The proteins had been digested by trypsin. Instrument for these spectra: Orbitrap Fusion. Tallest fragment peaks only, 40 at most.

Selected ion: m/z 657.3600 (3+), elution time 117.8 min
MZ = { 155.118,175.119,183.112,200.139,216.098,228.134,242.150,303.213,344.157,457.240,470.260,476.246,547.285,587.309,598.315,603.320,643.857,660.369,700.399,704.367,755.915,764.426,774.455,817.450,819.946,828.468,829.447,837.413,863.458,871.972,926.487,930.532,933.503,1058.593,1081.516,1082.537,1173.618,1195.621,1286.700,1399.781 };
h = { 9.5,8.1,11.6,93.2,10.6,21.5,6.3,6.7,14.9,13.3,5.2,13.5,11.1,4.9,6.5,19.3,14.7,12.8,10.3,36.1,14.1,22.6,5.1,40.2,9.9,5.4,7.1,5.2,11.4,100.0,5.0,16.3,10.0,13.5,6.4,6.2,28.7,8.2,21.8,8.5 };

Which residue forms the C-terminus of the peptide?
Arginine, i.e. R.

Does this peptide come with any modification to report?
No modification to report.

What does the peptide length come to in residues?
Its length is 17 residues.

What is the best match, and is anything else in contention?
NISQQIIDQIITGNEKR (99%)

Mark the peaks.
175.12 y1; 303.21 y2; 603.32 y5; 704.37 y6; 817.45 y7; 930.53 y8; 1058.59 y9; 1173.62 y10; 587.31 y10^2; 1286.70 y11; 643.86 y11^2; 1399.78 y12; 700.40 y12^2; 764.43 y13^2; 871.97 y15^2; 228.13 b2; 755.92 y13-17^2; 819.95 y14-17^2; 863.46 y15-17^2; 200.14 a2; 216.10 SQ internal; 242.15 QI internal; 344.16 SQQ internal; 457.24 ISQQ internal; 470.26 QIID internal

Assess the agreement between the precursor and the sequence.
Since the calculated m/z is 657.3604, the error works out to -0.5 ppm.

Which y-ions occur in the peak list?
y1, y2, y5, y6, y7, y8, y9, y10, y11, y12, y13 and y15.

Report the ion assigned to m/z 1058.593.
m/z 1058.593 = y9; the last 9 residues (QIITGNEKR), charge 1+.